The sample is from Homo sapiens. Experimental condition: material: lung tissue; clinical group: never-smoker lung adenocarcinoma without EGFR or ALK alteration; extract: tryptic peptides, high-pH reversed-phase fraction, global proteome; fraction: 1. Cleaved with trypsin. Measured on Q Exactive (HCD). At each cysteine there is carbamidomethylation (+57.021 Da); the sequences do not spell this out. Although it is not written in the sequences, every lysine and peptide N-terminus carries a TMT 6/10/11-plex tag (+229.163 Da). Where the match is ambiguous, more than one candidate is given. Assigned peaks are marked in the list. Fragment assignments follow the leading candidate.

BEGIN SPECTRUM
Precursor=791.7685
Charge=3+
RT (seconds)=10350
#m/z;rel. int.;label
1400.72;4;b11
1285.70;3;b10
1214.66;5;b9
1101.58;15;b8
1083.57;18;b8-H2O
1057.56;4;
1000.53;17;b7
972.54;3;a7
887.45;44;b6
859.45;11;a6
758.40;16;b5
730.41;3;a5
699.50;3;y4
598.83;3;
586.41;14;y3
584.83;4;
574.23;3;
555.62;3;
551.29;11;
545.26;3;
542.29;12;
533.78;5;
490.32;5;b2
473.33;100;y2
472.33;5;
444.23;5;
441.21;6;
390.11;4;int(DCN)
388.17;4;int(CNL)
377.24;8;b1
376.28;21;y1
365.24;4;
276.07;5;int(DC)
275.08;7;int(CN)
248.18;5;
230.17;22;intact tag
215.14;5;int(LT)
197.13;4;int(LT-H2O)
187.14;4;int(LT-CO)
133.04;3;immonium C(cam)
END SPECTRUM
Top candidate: FLD(-h2o)GNELTLADCNLLPK
ID confidence: good
Not ruled out: -
Formula: C101[13C]8H175N23[15N]2O31S; Calculated monoisotopic mass: 2372.2816 Da; Mass error: +0.9 ppm; Explained intensity: 83%; Backbone bonds with an ion: 13 of 16; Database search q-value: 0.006; Protein match: Chloride intracellular channel protein 1 (CLIC1, O00299); Observed mass: 2372.284 Da; Order not shown by the fragments: D3-N5, C12-N13